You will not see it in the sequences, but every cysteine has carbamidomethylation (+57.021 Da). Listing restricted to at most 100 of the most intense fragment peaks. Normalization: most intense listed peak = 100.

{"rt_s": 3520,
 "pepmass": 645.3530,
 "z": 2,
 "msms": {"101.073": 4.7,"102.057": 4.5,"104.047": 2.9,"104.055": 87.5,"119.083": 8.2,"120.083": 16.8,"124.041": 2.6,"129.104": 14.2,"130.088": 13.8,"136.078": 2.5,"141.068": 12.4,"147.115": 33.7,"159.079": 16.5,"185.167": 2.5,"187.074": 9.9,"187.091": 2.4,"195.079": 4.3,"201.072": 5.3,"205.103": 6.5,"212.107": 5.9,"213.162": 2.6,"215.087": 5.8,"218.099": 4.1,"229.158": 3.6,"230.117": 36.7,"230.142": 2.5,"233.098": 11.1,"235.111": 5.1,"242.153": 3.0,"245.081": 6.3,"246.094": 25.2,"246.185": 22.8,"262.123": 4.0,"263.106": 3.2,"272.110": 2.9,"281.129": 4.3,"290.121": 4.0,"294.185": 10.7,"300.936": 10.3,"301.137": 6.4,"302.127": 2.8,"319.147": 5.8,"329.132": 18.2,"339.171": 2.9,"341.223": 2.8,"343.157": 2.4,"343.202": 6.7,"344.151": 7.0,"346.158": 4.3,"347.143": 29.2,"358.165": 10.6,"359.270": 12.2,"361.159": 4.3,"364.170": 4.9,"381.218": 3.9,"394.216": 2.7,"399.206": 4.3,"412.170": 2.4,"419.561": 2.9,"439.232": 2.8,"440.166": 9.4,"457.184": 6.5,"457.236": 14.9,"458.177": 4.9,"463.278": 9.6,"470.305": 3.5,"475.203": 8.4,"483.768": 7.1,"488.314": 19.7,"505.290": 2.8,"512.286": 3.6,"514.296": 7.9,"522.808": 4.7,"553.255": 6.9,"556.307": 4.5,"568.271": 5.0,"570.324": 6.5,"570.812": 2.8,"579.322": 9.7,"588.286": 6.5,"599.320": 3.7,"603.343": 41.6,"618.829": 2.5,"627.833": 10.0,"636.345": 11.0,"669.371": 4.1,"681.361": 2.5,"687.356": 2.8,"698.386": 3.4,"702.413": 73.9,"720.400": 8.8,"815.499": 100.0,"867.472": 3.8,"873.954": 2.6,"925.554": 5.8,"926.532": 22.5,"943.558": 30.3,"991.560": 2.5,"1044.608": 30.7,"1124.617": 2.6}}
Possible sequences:
1. GGMTQLVDELVK (confidence 99%)
Modifications: none
Calculated mass: 1288.6697 Da
Mass error: +16.9 ppm
Explained intensity: 75%
Backbone bonds with an ion: 9 of 11
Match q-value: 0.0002
Protein: Coproporphyrinogen III oxidase (hemG, A0A1D2L3L6)
Position in protein: 221-232
Species: Brochothrix thermosphacta
Neutral mass: 1288.691 Da
Stretches of unproven order: G1-M3
Annotated peaks: 101.073: imm(Q), 102.057: imm(E), 104.055: imm(M), 129.104: y1-H2O, 130.088: y1-NH3, 147.115: y1, 185.167: int LV-CO, 205.103: int MT-CO, 212.107: int TQ-H2O, 213.162: int LV, 215.087: int MT-H2O, 218.099: a3, 229.158: y2-NH3, 230.117: int TQ, 233.098: int MT, 242.153: int QL, 245.081: int DE, 246.094: b3, 246.185: y2, 272.110: int GMT-H2O, 290.121: int GMT, 319.147: a4, 329.132: b4-H2O, 341.223: int QLV, 343.202: int TQL, 344.151: int VDE, 347.143: b4, 358.165: int DEL, 359.270: y3, 361.159: int MTQ, 457.236: int LVDE, 458.177: b5-NH3, 463.278: y8-H2O++, 470.305: y4-H2O, 475.203: b5, 488.314: y4, 514.296: y9-NH3++, 522.808: y9++, 579.322: y10-H2O++, 588.286: b6, 603.343: y5, 636.345: prec-H2O++, 687.356: b7, 702.413: y6, 815.499: y7, 925.554: y8-H2O, 926.532: y8-NH3, 943.558: y8, 1044.608: y9

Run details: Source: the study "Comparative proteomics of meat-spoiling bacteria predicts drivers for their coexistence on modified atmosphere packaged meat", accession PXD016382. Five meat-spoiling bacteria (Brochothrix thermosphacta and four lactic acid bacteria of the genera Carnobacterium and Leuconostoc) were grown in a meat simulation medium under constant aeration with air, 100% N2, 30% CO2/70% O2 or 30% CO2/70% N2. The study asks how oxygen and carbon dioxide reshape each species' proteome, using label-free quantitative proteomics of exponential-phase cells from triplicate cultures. Conditions of this sample: material: bacterial cells; medium: meat simulation medium; time: exponential growth phase. The digest was prepared with trypsin. Note that the data were acquired on Q Exactive HF-X with HCD fragmentation.